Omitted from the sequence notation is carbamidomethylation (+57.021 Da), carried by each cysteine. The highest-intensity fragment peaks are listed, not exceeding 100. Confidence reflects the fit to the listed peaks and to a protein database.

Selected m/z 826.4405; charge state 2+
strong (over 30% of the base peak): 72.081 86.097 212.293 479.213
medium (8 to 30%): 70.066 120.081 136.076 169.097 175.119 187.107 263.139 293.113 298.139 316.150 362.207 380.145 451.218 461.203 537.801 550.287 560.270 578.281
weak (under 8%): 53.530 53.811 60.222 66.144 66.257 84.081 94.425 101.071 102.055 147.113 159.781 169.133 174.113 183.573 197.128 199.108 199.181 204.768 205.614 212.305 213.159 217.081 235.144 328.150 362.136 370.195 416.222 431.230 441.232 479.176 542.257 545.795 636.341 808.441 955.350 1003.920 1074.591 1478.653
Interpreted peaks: P immonium (70.07), V immonium (72.08), L/I immonium (86.10), Q immonium (101.07), E immonium (102.06), F immonium (120.08), Y immonium (136.08), b2-H2O+ (169.10), int(VP-CO) (169.13), y1+ (175.12), b2+ (187.11), int(VP) (197.13), int(IV) (213.16), int(SE) (217.08), int(YV-CO) (235.14), int(YV) (263.14), int(EY) (293.11), b3-H2O+ (298.14), b3+ (316.15), int(SEY-H2O) (362.14), int(SEY) (380.15), a4+ (451.22), b4-H2O+ (461.20), b4+ (479.21), y9++ (537.80), a5+ (550.29), b5-H2O+ (560.27), b5+ (578.28), y5+ (636.34), y9+ (1074.59)
Ranked matches:
- VSEYVPEIVSFVQR - 90%
Modifications: none | Calculated mass: 1650.8617 Da | Error: +2.9 ppm | Matched intensity: 66% | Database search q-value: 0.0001 | Protein match: cysteine--tRNA ligase (CNAG_06713, J9VI65) | Position in protein: 299-312 | Species: Cryptococcus neoformans | Stretches of unproven order: V1-S2, P6-V9, S10-Q13

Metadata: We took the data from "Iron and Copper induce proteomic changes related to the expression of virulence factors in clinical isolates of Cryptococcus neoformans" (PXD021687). Species of origin: Cryptococcus neoformans VNI. Sample details: strain: clinical isolate 2807 (VNI); material: cytoplasmic protein extract of yeast cells; medium: minimal medium. The protein sample was treated with trypsin for digestion. Tandem mass spectra were obtained on Q Exactive HF.